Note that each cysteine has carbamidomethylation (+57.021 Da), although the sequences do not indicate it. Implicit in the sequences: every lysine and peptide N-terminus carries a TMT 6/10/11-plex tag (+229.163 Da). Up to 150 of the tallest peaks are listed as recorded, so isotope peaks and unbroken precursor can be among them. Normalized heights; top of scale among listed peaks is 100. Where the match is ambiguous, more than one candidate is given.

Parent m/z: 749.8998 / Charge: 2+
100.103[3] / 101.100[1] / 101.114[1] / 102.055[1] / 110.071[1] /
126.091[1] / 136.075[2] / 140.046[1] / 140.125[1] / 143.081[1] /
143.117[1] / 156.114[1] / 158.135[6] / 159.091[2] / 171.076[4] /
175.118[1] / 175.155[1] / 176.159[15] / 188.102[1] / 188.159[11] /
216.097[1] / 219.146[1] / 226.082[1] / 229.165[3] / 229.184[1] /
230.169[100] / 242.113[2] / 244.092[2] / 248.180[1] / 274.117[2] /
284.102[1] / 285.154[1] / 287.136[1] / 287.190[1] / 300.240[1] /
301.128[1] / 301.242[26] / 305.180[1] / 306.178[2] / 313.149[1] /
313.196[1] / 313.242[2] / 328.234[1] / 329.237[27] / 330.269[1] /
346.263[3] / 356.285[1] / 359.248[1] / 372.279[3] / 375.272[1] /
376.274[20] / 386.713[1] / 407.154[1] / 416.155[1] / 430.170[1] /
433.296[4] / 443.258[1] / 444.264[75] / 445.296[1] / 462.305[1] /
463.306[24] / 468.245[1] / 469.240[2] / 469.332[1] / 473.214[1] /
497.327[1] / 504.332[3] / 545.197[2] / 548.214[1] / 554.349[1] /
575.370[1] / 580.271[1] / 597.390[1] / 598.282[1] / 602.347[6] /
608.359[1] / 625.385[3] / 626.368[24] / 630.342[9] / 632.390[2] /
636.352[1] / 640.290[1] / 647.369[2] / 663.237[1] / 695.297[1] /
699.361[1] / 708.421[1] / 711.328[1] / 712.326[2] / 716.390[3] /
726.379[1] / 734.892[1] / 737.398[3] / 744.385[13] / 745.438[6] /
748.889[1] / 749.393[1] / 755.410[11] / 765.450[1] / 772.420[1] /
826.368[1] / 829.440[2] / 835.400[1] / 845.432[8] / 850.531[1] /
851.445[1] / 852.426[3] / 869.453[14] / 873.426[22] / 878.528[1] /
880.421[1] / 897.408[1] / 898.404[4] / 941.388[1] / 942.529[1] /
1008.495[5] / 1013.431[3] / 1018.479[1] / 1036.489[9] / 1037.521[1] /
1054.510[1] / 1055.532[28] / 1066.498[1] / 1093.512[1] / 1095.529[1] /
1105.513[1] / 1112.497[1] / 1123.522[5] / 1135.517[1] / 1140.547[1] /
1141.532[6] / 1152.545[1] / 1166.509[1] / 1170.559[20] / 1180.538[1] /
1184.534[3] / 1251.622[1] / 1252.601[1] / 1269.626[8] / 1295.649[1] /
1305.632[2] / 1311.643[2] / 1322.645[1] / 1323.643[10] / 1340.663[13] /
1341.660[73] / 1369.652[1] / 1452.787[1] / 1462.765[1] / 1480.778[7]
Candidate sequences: {"VDWNEYSK": 0.99}
Modifications: only the fixed ones
Chemical formula: C63[13C]8H105N13[15N]2O20
Calculated monoisotopic mass: 1497.7869 Da
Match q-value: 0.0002
Order taken from the database: none
Fragment assignments:
ion	m/z
intact tag	230.169
b2	444.264
y6	1055.532
b1	329.237
a1	301.242
y2	463.306
y3	626.368
b5	873.426
y1	376.274
y7	1170.559
y5	869.453
b4	744.385
y4	755.410
b6	1036.489
b3	630.342
a5	845.432
a3	602.347
b7	1123.522
a6	1008.495
a4	716.390
y5-NH3	852.426
y4-H2O	737.398
immonium Y	136.075
internal-NE	244.092
immonium W	159.091
internal-DWNE	545.197
internal-DWN	416.155
b7-H2O	1105.513
a7	1095.529
internal-WN	301.128
y2-H2O	445.296
internal-WNE	430.170
y6-H2O	1037.521
y7-H2O	1152.545
internal-NEY	407.154
y3-H2O	608.359
immonium E	102.055
internal-NE-CO	216.097
y5-H2O	851.445
b6-H2O	1018.479
y1-NH3	359.248
b4-H2O	726.379
internal-NE-H2O	226.082

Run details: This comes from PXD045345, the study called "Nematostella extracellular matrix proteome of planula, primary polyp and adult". The sample comes from Nematostella vectensis. Mesoglea decellularized with N-lauryl-sarcosinate and water washes; proteins solubilized in 1 M DTT at 90 °C, TCA precipitated, SP3 trypsin digestion, TMT10plex labelling pooled as TMT9plex, offline high pH RP fractionation, LC-MS/MS on Q Exactive. Conditions of this sample: material: decellularized mesoglea (extracellular matrix). Proteolysis: trypsin. The mass spectrometer used for acquisition was Q Exactive.